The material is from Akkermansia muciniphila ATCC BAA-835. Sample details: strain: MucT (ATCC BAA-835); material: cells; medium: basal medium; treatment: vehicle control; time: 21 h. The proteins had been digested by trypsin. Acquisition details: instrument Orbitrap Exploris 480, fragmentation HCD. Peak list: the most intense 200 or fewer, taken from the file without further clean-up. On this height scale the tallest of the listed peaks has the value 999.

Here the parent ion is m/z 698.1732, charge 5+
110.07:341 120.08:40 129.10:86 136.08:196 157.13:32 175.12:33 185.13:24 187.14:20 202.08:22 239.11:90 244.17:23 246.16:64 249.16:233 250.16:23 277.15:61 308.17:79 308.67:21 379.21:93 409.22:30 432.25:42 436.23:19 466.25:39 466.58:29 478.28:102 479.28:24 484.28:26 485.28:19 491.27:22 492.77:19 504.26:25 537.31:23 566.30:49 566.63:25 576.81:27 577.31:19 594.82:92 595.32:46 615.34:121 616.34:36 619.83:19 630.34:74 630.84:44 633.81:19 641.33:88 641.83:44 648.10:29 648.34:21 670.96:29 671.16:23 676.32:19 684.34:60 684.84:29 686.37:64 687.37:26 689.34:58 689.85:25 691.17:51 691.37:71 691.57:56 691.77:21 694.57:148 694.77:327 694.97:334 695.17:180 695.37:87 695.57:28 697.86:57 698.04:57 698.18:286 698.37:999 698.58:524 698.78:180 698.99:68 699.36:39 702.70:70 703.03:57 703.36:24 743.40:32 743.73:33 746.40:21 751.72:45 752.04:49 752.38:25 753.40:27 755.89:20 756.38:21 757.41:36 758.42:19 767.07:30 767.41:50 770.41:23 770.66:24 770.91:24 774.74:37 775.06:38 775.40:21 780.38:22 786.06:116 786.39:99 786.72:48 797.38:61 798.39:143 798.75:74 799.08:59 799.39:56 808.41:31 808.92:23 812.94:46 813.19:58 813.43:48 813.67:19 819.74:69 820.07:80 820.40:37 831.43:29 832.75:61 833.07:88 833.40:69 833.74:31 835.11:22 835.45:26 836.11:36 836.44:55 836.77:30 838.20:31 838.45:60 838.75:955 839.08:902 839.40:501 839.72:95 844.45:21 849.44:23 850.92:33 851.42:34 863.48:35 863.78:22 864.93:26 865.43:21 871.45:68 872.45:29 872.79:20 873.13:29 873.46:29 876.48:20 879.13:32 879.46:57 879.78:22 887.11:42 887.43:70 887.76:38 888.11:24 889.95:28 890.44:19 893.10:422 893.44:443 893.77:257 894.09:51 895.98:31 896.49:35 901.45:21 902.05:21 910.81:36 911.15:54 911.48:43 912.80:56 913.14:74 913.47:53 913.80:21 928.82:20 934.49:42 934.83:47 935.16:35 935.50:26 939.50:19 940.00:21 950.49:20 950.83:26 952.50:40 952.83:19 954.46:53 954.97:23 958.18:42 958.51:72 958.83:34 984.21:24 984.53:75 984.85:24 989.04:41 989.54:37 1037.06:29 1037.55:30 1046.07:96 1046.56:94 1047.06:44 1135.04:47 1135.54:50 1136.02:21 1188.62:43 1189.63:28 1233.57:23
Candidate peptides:
- HTGLKTLTEIAGIRPSDSVNHAGFLNAAHVGFR [99%]
Molecular formula: C154H244N48O45 | Mass error: +0.5 ppm | Intensity explained: 32% | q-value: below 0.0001 | Species: Akkermansia muciniphila | Stretches of unproven order: H1-T2, G3-L4, I10-A11, G12-D17, G23-F24, G31-F32
Peak labels:
Imm-H 110.07
Imm-F 120.08
y1+ 175.12
b2+ 239.11
y5++ 308.17
y5++ isotope 308.67
y3+ 379.21
b4+ 409.22
y8++ 436.23
y13+++ 466.25
y13+++ isotope 466.58
y4+ 478.28
y4+ isotope 479.28
b9++ 491.27
y9++ 492.77
y14+++ 504.26
b5+ 537.31
y11++ 594.82
y11++ isotope 595.32
y5+ 615.34
y5+ isotope 616.34
y12++ 630.34
y12++ isotope 630.84
y6+ 686.37
y6+ isotope 687.37
prec-H2O^5 694.57
prec-NH3^5 694.77
prec-NH3^5 isotope 694.97
prec-NH3^5 2nd isotope 695.17
prec-NH3^5 3rd isotope 695.37
prec^5 698.18
b21+++ 743.40
b21+++ isotope 743.73
y14++ 755.89
y7+ 757.41
y7+ isotope 758.42
b22+++ 767.07
b22+++ isotope 767.41
y22+++ 774.74
b24+++ 835.11
b24+++ isotope 835.45
y24+++ 836.11
y24+++ isotope 836.44
y24+++ 2nd isotope 836.77
y8+ 871.45
y8+ isotope 872.45
y8+ 2nd isotope 873.46
y25+++ 879.13
y25+++ isotope 879.46
b17++ 895.98
b17++ isotope 896.49
b26+++ 910.81
y26+++ 912.80
y26+++ isotope 913.14
y26+++ 2nd isotope 913.47
y26+++ 3rd isotope 913.80
b27+++ 934.49
b27+++ isotope 934.83
b27+++ 2nd isotope 935.16
b27+++ 3rd isotope 935.50
b18++ 939.50
b18++ isotope 940.00
y27+++ 950.49
y27+++ isotope 950.83
b28+++ 958.18
b28+++ isotope 958.51
b28+++ 2nd isotope 958.83
y9+ 984.53
b19++ 989.04
b19++ isotope 989.54
b20-H2O++ 1037.06
b20-H2O++ isotope 1037.55
b20++ 1046.07
b20++ isotope 1046.56
b20++ 2nd isotope 1047.06
y11+ 1188.62
y11+ isotope 1189.63